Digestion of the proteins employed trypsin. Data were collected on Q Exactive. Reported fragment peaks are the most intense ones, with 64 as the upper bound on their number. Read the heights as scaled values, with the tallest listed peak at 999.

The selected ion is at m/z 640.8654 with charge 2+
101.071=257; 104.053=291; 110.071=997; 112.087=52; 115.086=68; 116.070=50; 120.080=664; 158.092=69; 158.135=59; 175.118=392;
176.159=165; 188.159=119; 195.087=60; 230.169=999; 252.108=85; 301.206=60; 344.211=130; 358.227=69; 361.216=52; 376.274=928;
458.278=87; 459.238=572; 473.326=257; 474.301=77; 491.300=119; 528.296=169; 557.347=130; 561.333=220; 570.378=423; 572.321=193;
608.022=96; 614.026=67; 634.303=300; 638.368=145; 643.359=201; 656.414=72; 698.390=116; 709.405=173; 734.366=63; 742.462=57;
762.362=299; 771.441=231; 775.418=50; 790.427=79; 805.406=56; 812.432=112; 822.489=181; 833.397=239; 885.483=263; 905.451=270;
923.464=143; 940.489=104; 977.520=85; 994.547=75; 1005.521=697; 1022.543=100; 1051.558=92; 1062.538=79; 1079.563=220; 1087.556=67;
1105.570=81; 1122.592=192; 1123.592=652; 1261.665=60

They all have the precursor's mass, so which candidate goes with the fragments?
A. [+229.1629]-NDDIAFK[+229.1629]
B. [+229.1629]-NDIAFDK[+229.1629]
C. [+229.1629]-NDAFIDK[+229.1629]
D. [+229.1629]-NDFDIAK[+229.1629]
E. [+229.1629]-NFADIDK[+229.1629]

B, [+229.1629]-NDIAFDK[+229.1629].

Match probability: 99%
Interpreted peaks: y1 at 376.27, y2 at 491.30, y3 at 638.37, y4 at 709.41, y5 at 822.49, b1 at 344.21, b2 at 459.24, b3 at 572.32, b4 at 643.36, b5 at 790.43, b6 at 905.45, imm(F) at 120.08, tag ion at 230.17